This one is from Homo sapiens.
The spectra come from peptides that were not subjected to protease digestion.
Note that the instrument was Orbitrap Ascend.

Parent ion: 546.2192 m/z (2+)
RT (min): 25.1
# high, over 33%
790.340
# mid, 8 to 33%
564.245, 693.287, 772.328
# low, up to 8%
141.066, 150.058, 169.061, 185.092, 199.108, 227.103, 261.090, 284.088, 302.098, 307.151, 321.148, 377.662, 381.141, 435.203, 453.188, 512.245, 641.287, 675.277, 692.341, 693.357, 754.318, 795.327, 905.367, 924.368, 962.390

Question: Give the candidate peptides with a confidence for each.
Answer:
1. EGDPEEREM, confident, 99%

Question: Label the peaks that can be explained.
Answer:
y6 790.340
y5 693.287
y4 564.245
y6-H2O 772.328
b3-H2O 284.088
y3 435.203
internal-PE 227.103
b8-H2O 924.368
y5-H2O 675.277
b7-H2O 795.327
b2-H2O 169.061
y7 905.367
internal-PEERE 641.287
internal-PE-CO 199.108
y7²⁺ 453.188
b4-H2O 381.141
y2-H2O 261.090
y8 962.390
y1 150.058
b3 302.098
internal-PEER 512.245

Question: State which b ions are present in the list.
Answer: b3.

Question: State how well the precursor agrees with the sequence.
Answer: m/z (calc) = 546.2191; error = +0.1 ppm.

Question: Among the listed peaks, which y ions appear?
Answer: y1, y3, y4, y5, y6, y7 and y8.

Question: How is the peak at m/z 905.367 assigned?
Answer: The ion observed at m/z 905.367 is y7. It represents the last 7 residues (DPEEREM), charge 1+.